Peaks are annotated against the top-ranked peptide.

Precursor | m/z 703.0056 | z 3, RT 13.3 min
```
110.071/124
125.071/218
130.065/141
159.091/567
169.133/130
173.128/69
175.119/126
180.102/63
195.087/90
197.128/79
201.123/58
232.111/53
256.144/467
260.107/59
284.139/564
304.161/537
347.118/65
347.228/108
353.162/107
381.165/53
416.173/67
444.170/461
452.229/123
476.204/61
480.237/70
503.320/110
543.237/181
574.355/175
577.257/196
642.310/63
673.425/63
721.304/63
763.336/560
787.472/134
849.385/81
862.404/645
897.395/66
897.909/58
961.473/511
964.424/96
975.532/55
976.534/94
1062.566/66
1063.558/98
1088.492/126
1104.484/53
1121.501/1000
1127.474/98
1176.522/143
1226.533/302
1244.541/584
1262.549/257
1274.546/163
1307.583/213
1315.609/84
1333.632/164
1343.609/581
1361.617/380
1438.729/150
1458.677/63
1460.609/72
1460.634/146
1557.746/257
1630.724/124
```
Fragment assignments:
  175.119 y1+ +R
  232.111 y3++ +C[Carbamidomethyl]Q
  721.304 y5+ +EE
  849.385 y6+ +K
  964.424 y7+ +D
  1127.474 y8+ +Y
  1274.546 y9+ +F
  1460.634 y10+ +W
  1630.724 y12+ +GI
  897.395 y13++ +Y
  201.123 b2+ +LS
  173.128 a2+
  159.091 immonium W
Rank 1: LSIYGIWFYDKEEC[Carbamidomethyl]QR
P(correct): 90%
Modified residues: carbamidomethylation on C14
Chemical formula: C97H139N23O28S
Intensity explained: 13%
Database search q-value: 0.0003
Precursor neutral mass: 2105.995 Da

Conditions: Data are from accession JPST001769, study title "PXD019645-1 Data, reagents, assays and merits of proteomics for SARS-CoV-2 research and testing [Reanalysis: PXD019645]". Cleaved with trypsin. Analysis was carried out on Orbitrap Fusion Lumos.